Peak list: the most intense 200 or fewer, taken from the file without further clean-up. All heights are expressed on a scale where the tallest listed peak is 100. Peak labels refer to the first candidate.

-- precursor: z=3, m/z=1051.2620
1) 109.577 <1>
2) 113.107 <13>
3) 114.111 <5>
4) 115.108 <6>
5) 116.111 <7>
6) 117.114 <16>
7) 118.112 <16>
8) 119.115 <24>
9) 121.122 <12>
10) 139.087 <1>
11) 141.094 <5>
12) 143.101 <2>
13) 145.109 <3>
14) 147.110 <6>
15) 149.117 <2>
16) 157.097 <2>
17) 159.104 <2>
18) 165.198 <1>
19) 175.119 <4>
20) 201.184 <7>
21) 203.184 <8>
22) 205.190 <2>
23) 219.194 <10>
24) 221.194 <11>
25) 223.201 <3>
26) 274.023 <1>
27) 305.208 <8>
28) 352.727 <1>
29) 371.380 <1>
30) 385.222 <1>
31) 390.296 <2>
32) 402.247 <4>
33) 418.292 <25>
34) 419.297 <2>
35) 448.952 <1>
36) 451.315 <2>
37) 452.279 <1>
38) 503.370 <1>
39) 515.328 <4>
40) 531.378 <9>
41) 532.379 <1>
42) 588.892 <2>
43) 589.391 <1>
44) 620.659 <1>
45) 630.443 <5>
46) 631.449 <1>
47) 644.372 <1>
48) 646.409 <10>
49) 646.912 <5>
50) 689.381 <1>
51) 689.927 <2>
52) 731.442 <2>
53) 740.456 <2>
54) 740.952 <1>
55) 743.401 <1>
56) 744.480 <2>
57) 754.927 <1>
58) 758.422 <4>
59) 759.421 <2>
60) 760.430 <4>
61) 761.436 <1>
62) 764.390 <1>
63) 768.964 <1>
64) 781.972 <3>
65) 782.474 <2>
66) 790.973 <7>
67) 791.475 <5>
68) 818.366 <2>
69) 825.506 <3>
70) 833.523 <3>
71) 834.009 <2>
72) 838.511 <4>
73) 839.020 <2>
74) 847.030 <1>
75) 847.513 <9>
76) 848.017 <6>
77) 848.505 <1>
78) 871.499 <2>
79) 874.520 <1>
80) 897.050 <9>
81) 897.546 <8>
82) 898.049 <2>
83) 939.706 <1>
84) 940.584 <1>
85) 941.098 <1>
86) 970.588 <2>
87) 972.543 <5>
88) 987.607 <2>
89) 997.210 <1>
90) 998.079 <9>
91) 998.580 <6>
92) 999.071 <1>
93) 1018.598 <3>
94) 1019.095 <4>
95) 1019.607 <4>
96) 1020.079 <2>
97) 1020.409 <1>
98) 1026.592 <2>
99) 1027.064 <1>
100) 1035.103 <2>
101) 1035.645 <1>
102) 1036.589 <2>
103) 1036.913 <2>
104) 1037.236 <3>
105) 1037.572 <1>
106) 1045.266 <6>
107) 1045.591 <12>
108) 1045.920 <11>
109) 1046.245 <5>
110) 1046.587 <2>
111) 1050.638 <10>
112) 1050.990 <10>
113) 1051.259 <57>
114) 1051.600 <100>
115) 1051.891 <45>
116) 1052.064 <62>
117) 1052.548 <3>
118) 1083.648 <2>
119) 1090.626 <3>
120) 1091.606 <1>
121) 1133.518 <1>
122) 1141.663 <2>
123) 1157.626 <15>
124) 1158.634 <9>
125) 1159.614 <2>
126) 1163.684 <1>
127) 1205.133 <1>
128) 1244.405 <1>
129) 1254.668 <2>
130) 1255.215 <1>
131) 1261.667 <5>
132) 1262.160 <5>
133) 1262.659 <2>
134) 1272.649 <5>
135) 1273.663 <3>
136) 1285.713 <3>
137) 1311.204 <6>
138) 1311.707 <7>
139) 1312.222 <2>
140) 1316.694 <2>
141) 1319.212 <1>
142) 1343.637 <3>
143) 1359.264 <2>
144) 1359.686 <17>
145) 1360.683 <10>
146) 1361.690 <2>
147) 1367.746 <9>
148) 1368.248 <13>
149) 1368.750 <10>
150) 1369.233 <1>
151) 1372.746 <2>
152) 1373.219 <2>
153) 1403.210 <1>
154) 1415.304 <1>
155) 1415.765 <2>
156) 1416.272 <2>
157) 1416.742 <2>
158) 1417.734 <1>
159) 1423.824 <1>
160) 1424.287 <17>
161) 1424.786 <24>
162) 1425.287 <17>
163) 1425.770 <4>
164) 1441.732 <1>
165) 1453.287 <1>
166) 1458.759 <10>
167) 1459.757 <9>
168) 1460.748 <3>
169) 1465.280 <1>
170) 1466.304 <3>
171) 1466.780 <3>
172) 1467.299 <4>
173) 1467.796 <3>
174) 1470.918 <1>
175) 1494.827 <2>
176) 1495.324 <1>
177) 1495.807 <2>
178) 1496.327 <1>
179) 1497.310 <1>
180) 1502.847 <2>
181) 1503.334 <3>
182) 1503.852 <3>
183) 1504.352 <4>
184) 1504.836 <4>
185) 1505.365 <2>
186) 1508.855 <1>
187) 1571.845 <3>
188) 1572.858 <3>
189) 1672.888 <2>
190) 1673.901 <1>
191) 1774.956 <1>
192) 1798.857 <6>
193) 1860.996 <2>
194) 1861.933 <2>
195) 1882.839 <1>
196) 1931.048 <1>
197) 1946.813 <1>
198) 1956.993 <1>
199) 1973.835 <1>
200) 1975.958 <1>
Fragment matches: {"1051.600": "precursor+++ isotope", "1051.259": "precursor+++", "418.292": "b1", "1424.786": "b21-NH3++ isotope", "119.115": "tag reporter", "1425.287": "b21-NH3++ 2nd isotope", "1424.287": "b21-NH3++", "1359.686": "y12", "117.114": "tag reporter", "118.112": "tag reporter", "1157.626": "y10", "113.107": "tag reporter", "1368.248": "y22++ isotope", "121.122": "tag reporter", "1458.759": "y13", "1368.750": "y22++ 2nd isotope", "1360.683": "y12 isotope", "646.409": "b6++", "847.513": "b10++", "531.378": "b2", "1367.746": "y22++", "1158.634": "y10 isotope", "897.050": "b11++", "998.079": "b13++", "1459.757": "y13 isotope", "897.546": "b11++ isotope", "790.973": "b9++", "1311.707": "y21++ isotope", "116.111": "tag reporter", "115.108": "tag reporter", "848.017": "b10++ isotope", "998.580": "b13++ isotope", "1311.204": "y21++", "1045.266": "precursor-H2O+++", "114.111": "tag reporter", "972.543": "y8", "1261.667": "y20++", "791.475": "b9++ isotope", "646.912": "b6++ isotope", "1272.649": "y11", "630.443": "b3", "1262.160": "y20++ isotope", "515.328": "y4", "758.422": "y6", "175.119": "y1", "402.247": "y3", "838.511": "b10-H2O++", "1090.626": "b15++", "1571.845": "y14", "1460.748": "y13 2nd isotope", "781.972": "b9-H2O++", "1273.663": "y11 isotope", "1572.858": "y14 isotope", "740.456": "b8++", "419.297": "b1 isotope", "1262.659": "y20++ 2nd isotope", "898.049": "b11++ 2nd isotope", "689.927": "b7++", "1361.690": "y12 2nd isotope", "1026.592": "b14++", "1672.888": "y15", "759.421": "y6 isotope", "839.020": "b10-H2O++ isotope", "1860.996": "y17", "731.442": "b8-H2O++", "744.480": "b4", "871.499": "y7", "390.296": "a1", "588.892": "b5++", "782.474": "b9-H2O++ isotope", "644.372": "y5", "532.379": "b2 isotope", "740.952": "b8++ isotope", "631.449": "b3 isotope", "589.391": "b5++ isotope", "1673.901": "y15 isotope", "940.584": "b12++", "1441.732": "y13-NH3", "1319.212": "b19++", "385.222": "y3-NH3", "1975.958": "y18"}
Best hit: [iTRAQ8plex]-IIVNK[iTRAQ8plex]DSTTIVSDGQTLNEINIR
Confidence: very strong, 99%
Modified residues: an iTRAQ 8-plex tag on the N-terminus and an iTRAQ 8-plex tag on K5 | Calculated mass: 3150.7710 Da | Bonds covered: 21 of 22 | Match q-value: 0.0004 | From protein: Chaperonin GroEL, chloroplastic (groEL, A0T0H6) | Location: 323-345 | Precursor neutral mass: 3150.764 Da

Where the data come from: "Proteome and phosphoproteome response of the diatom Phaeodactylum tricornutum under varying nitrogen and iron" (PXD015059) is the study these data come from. The sample comes from Phaeodactylum tricornutum. Conditions of this sample: material: cells. Protein cleavage by trypsin. The spectra were recorded on LTQ Orbitrap Velos.